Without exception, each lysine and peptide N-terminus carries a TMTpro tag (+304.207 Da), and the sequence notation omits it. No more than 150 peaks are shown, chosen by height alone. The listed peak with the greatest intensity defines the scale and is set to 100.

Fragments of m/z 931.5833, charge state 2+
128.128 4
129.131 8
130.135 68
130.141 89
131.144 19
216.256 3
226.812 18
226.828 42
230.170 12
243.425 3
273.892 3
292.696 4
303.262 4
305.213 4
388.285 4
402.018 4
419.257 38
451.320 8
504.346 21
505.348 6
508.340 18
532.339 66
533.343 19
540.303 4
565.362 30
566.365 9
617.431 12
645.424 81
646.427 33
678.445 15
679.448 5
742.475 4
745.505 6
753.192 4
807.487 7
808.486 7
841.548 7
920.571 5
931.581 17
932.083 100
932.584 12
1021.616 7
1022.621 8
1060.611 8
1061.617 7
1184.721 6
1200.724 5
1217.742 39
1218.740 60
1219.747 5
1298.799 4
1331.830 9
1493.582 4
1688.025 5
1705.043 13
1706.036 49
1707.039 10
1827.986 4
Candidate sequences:
  NIIPVTLELGGK, 0.99
Mods: only the fixed ones
Calculated mass: 1861.1534 Da
Precursor error: -0.7 ppm
Explained intensity: 63%
Precursor neutral mass: 1861.152 Da
Peptide ends: one end was not made by the enzyme
Annotated peaks: reporter ion = 130.141; b3+ = 645.424; reporter ion = 130.135; b2+ = 532.339; y9+ = 1217.742; b1+ = 419.257; b3+ isotope = 646.427; y3+ = 565.362; a2+ = 504.346; reporter ion = 131.144; b2+ isotope = 533.343; y2+ = 508.340; parent++ = 931.581; y4+ = 678.445; a3+ = 617.431; y3+ isotope = 566.365; y1+ = 451.320; reporter ion = 129.131; y7+ isotope = 1022.621; y5+ = 807.487; y5+ isotope = 808.486; y7+ = 1021.616; b5+ = 841.548; a2+ isotope = 505.348; b8+ = 1184.721; y4+ isotope = 679.448; y9-NH3+ = 1200.724; y6+ = 920.571; reporter ion = 128.128; internal-PVTLE = 540.303; b4+ = 742.475; whole tag = 305.213

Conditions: Protein cleavage by trypsin. Tandem mass spectra were obtained on Orbitrap Fusion Lumos.